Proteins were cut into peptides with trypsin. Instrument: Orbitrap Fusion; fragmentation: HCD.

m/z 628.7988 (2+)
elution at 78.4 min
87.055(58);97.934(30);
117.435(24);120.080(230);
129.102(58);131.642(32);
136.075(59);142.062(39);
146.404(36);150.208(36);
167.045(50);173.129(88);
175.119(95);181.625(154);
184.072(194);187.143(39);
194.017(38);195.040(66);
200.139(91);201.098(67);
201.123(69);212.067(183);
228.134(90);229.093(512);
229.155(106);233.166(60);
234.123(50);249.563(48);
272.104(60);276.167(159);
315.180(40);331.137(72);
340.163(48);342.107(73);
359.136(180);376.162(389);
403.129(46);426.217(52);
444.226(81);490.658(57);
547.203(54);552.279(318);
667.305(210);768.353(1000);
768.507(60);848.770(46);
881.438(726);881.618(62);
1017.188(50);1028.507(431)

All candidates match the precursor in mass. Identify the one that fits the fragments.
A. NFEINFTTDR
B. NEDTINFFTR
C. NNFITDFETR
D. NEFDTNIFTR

Answer: C, NNFITDFETR. Matches among the b and y ions: 1 for A, 2 for B, 9 for C and 2 for D.

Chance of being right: 0.99
Peak annotations: a1 at 87.06, imm(F) at 120.08, y1 at 175.12, a2 at 201.10, b2-NH3 at 212.07, b2 at 229.09, y2 at 276.17, b3-NH3 at 359.14, b3 at 376.16, y4 at 552.28, y5 at 667.31, y6 at 768.35, y7 at 881.44, y8 at 1028.51